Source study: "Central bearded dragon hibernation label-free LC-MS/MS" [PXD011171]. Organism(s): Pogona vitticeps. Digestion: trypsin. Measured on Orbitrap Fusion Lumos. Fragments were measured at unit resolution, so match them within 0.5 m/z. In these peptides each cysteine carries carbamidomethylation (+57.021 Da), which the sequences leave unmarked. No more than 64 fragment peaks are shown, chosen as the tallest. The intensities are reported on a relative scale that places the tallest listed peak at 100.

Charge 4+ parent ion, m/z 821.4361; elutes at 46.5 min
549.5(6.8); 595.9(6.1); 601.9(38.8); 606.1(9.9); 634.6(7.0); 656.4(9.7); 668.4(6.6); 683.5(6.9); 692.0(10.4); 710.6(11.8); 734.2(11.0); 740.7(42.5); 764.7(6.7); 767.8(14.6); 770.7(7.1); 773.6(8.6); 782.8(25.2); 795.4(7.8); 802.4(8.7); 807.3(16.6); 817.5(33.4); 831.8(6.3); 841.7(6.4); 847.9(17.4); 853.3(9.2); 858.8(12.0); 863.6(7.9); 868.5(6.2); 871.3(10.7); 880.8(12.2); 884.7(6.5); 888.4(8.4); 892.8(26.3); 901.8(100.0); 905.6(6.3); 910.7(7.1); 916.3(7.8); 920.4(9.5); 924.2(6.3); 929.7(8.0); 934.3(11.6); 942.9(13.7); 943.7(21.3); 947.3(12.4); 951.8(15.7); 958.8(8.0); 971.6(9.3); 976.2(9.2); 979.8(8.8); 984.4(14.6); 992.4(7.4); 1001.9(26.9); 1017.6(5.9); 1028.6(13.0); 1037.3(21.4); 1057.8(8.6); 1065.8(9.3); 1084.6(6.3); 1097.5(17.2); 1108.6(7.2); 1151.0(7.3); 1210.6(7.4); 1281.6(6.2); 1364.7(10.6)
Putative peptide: SIQDHEICNLATVPTHGVVTRPERAQVVR
Probability: 0.90
Mass error: +3.1 ppm; Matched intensity: 34%; Cleavages seen: 8 of 28; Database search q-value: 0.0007; Measured neutral mass: 3281.715 Da; Residues whose order the peaks leave open: S1-D4, H5-E6, I7-C8, T12-P14, H16-R29
Peak identities: b10^2+ (606.1), b12^2+ or y19^3+ (692.0), y21^3+ (767.8), a7 (795.4), y14^2+ (802.4), y15^2+ (853.3), y23^3+ (858.8), y16^2+ or y24^3+ (901.8), y25^3+ (947.3), y18^2+ (1001.9), y19^2+ (1037.3), y20-H2O^2+ (1084.6), b9 (1097.5), y21^2+ (1151.0), b10 (1210.6), b11 (1281.6), b12-H2O (1364.7)